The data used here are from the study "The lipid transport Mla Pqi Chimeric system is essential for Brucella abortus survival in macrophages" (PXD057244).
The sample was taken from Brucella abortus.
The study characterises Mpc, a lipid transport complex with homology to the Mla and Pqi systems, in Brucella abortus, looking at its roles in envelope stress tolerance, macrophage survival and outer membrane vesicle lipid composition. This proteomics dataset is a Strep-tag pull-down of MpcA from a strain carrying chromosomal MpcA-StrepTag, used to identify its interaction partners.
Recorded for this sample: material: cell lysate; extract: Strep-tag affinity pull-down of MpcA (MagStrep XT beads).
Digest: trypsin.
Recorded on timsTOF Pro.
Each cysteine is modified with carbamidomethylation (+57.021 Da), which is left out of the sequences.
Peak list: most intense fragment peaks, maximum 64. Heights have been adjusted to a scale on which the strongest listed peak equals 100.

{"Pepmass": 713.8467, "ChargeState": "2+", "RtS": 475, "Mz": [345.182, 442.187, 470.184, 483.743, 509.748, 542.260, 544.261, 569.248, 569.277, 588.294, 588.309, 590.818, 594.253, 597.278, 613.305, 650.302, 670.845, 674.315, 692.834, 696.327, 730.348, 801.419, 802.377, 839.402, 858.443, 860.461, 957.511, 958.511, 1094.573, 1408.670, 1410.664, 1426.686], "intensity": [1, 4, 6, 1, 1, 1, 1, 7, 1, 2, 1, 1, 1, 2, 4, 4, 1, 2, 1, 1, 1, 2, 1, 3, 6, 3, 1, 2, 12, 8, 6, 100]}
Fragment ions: 588.294 is y5; 801.419 is y7; 858.443 is y8; 957.511 is y9; 1094.573 is y10; 613.305 is y11^2; 470.184 is b4; 569.248 is b5; 839.402 is b8; 597.278 is b11^2; 345.182 is y3-NH3; 442.187 is a4; 1426.686 is parent
Call: SNMHVGGRPEQSK
Chance of being right: 99%
Mods: none; Elemental formula: C57H95N21O20S; Error: +0.4 ppm; Neutral mass: 1425.679 Da; Order not shown by the fragments: S1-N2, G7-R8, P9-Q11, S12-K13